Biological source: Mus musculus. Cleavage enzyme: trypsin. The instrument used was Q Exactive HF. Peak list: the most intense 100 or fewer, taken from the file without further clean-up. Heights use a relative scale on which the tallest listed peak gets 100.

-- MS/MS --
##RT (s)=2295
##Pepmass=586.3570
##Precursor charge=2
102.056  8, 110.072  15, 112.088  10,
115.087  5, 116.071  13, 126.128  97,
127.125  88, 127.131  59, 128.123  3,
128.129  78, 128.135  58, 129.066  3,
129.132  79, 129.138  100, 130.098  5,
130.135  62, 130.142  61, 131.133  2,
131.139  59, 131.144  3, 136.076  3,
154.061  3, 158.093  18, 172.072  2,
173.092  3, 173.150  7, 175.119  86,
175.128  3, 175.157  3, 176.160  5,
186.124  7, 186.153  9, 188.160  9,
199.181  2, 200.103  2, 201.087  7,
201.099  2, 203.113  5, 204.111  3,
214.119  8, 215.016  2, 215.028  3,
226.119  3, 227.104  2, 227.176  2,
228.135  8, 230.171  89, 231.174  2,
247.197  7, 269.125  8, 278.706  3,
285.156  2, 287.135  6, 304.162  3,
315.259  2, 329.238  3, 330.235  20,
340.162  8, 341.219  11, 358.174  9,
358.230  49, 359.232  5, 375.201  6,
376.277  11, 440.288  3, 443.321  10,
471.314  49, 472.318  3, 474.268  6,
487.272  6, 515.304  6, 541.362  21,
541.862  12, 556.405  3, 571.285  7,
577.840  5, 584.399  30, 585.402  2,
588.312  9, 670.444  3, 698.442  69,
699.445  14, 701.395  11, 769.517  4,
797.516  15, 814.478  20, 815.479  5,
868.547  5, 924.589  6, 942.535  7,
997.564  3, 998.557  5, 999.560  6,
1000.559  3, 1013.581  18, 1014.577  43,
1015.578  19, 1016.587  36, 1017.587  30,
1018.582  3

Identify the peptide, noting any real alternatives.
(+229.16)-QLINVAER
Reliability: confident, 99%

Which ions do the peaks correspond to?
102.056 imm E, 112.088 imm R-NH3, 126.128 reporter, 127.125 reporter, 127.131 reporter, 128.123 reporter, 128.129 reporter, 128.135 reporter, 129.132 reporter, 129.138 reporter, 130.135 reporter, 130.142 reporter, 131.133 reporter, 131.139 reporter, 131.144 reporter, 158.093 y_1-NH3, 173.092 internal AE-CO, 175.119 y_1, 186.124 internal NV-CO, 199.181 internal LI-CO, 201.087 internal AE, 214.119 internal NV, 227.176 internal LI, 228.135 internal IN, 230.171 whole tag, 231.174 whole tag M+1, 285.156 internal NVA, 287.135 y_2-NH3, 304.162 y_2, 330.235 a_1, 341.219 internal LIN, 358.174 y_3-NH3, 358.230 b_1, 359.232 b_1 M+1, 375.201 y_3, 440.288 internal LINV, 443.321 a_2, 471.314 b_2, 472.318 b_2 M+1, 474.268 y_4, 556.405 a_3, 571.285 y_5-NH3, 577.840 prec-NH3++, 584.399 b_3, 585.402 b_3 M+1, 588.312 y_5, 670.444 a_4, 698.442 b_4, 699.445 b_4 M+1, 701.395 y_6, 769.517 a_5, 797.516 b_5, 814.478 y_7, 815.479 y_7 M+1, 868.547 b_6

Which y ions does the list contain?
y1, y2, y3, y4, y5, y6 and y7.

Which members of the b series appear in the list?
b1, b2, b3, b4, b5 and b6.

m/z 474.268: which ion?
m/z 474.268 is y_4: the last 4 residues (VAER), charge 1+.